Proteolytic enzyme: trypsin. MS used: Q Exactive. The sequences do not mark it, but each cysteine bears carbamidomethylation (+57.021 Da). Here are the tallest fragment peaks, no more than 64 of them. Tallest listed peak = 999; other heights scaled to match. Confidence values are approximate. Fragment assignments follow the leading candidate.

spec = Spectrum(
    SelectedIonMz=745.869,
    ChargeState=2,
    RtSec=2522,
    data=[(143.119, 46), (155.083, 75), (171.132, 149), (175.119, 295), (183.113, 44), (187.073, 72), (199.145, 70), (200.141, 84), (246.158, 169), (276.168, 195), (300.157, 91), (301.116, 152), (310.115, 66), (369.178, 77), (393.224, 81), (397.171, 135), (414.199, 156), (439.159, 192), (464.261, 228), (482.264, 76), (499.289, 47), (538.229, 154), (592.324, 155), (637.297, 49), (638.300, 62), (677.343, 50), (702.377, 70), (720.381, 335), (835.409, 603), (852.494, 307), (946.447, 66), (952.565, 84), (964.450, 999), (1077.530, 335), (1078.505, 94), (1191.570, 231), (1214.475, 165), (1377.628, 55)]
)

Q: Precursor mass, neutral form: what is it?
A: 1489.723 Da, found by subtracting 1.00728 from the m/z and multiplying the difference by 2.

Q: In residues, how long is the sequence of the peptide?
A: Length: 13 residues.

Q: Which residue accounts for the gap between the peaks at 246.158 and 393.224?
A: With a residue mass of 147.068, phenylalanine (F) matches the gap of 147.066.

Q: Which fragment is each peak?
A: 175.119 (y1+) | 246.158 (y2+) | 393.224 (y3+) | 464.261 (y4+) | 592.324 (y5+) | 720.381 (y6+) | 835.409 (y7+) | 964.450 (y8+) | 1077.530 (y9+) | 1191.570 (y10+) | 1377.628 (y12+) | 300.157 (b3+) | 414.199 (b4+) | 946.447 (y8-H2O+) | 397.171 (b4-NH3+) | 143.119 (a2+) | 187.073 (int GE) | 301.116 (int GEN)

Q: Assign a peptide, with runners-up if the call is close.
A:
* LGENLEDQQAFAR [99%]